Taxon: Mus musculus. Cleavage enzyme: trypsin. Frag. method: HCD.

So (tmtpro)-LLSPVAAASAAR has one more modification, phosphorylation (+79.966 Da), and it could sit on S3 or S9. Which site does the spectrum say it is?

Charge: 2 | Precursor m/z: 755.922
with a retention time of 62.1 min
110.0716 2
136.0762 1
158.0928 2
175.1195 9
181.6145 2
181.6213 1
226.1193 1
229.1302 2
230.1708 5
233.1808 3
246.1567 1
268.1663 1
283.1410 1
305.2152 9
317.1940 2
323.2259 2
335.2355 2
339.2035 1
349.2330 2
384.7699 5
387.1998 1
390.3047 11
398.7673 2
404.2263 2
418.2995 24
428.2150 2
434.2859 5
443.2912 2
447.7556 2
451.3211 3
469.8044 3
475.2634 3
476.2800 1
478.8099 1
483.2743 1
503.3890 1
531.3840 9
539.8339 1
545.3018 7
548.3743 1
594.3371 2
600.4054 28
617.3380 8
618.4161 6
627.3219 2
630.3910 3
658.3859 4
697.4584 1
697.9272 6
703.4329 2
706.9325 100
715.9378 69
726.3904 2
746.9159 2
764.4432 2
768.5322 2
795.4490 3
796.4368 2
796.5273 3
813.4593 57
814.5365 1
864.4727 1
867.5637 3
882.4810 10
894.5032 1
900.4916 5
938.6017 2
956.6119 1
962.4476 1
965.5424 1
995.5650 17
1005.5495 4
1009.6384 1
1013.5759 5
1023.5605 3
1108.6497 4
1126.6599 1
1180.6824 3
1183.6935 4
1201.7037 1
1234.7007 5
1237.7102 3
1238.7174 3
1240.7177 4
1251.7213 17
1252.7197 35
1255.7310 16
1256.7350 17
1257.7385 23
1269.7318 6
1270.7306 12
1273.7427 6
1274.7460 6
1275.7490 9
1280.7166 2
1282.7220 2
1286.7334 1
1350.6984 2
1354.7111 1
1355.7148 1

The modification is on S3: (tmtpro)-LLS(ph)PVAAASAAR. What is seen for y5 at 475.2634, y7 at 617.3380 and y9 at 813.4593 fits S3 and does not fit S9.

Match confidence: almost certain, 99%
Identified fragments: precursor-H3PO4^2 706.93, y9 813.46, b3-H3PO4 600.41, b1 418.30, y11-H3PO4 995.57, a1 390.30, y10-H3PO4 882.48, b2 531.38, intact tag 305.22, y1 175.12, y7 617.34, b5-H3PO4 796.53, y5 475.26, b6-H3PO4 867.56, y4 404.23, y2-NH3 229.13, b7-H3PO4 938.60, y1-NH3 158.09, y3 317.19, precursor-H2O^2 746.92, y9-NH3 796.44, b8-H3PO4 1009.64, y4-NH3 387.20, internal PVAA 339.20, internal PVA 268.17, b5 894.50, a2 503.39, b6 965.54, b4-H3PO4 697.46, y10-H2O 962.45, y2 246.16